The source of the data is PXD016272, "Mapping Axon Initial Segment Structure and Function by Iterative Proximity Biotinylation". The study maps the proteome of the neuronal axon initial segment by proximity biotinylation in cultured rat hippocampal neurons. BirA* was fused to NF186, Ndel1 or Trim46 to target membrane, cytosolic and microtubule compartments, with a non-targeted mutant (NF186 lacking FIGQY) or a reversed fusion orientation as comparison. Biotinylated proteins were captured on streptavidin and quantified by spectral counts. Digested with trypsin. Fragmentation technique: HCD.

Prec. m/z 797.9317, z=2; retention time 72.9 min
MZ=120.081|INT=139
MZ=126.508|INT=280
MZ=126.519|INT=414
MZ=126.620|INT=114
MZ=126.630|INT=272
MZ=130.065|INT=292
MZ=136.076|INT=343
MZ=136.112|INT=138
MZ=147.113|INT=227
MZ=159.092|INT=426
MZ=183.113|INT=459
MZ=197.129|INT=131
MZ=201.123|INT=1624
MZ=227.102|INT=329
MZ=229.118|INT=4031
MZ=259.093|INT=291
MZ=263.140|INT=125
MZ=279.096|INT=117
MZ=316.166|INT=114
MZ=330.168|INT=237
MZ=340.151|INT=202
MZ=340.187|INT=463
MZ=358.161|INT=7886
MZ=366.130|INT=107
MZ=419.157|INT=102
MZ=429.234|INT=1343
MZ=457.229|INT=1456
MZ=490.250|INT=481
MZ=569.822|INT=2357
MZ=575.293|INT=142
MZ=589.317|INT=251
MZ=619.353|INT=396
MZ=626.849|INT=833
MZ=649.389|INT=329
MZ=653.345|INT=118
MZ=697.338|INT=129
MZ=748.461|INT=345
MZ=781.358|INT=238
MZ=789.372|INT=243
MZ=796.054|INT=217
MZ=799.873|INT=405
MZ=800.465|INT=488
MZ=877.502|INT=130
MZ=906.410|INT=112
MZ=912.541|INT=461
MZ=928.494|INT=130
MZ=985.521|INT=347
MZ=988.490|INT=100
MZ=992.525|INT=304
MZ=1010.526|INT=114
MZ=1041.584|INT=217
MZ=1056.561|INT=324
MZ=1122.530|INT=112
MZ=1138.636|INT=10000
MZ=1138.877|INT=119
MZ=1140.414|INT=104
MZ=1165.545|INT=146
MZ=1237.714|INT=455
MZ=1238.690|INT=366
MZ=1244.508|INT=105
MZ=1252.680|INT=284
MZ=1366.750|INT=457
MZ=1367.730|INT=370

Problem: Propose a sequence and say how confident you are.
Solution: VEEVPELPLVVEDK - 99%

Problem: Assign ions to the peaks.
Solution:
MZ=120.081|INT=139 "?"
MZ=126.508|INT=280 "?"
MZ=126.519|INT=414 "?"
MZ=126.620|INT=114 "?"
MZ=126.630|INT=272 "?"
MZ=130.065|INT=292 "?"
MZ=136.076|INT=343 "?"
MZ=136.112|INT=138 "?"
MZ=147.113|INT=227 "y1"
MZ=159.092|INT=426 "?"
MZ=183.113|INT=459 "?"
MZ=197.129|INT=131 "internal-VP"
MZ=201.123|INT=1624 "a2"
MZ=227.102|INT=329 "internal-PE"
MZ=229.118|INT=4031 "b2"
MZ=259.093|INT=291 "internal-EE"
MZ=263.140|INT=125 "?"
MZ=279.096|INT=117 "?"
MZ=316.166|INT=114 "?"
MZ=330.168|INT=237 "a3"
MZ=340.151|INT=202 "b3-H2O"
MZ=340.187|INT=463 "internal-PEL"
MZ=358.161|INT=7886 "b3"
MZ=366.130|INT=107 "?"
MZ=419.157|INT=102 "?"
MZ=429.234|INT=1343 "a4"
MZ=457.229|INT=1456 "b4"
MZ=490.250|INT=481 "y4"
MZ=569.822|INT=2357 "y10++"
MZ=575.293|INT=142 "?"
MZ=589.317|INT=251 "y5"
MZ=619.353|INT=396 "y11++"
MZ=626.849|INT=833 "?"
MZ=649.389|INT=329 "internal-PELPLV"
MZ=653.345|INT=118 "?"
MZ=697.338|INT=129 "?"
MZ=748.461|INT=345 "?"
MZ=781.358|INT=238 "?"
MZ=789.372|INT=243 "?"
MZ=796.054|INT=217 "?"
MZ=799.873|INT=405 "?"
MZ=800.465|INT=488 "?"
MZ=877.502|INT=130 "?"
MZ=906.410|INT=112 "?"
MZ=912.541|INT=461 "y8"
MZ=928.494|INT=130 "?"
MZ=985.521|INT=347 "?"
MZ=988.490|INT=100 "?"
MZ=992.525|INT=304 "?"
MZ=1010.526|INT=114 "?"
MZ=1041.584|INT=217 "y9"
MZ=1056.561|INT=324 "?"
MZ=1122.530|INT=112 "?"
MZ=1138.636|INT=10000 "y10"
MZ=1138.877|INT=119 "?"
MZ=1140.414|INT=104 "?"
MZ=1165.545|INT=146 "?"
MZ=1237.714|INT=455 "y11"
MZ=1238.690|INT=366 "?"
MZ=1244.508|INT=105 "?"
MZ=1252.680|INT=284 "?"
MZ=1366.750|INT=457 "y12"
MZ=1367.730|INT=370 "?"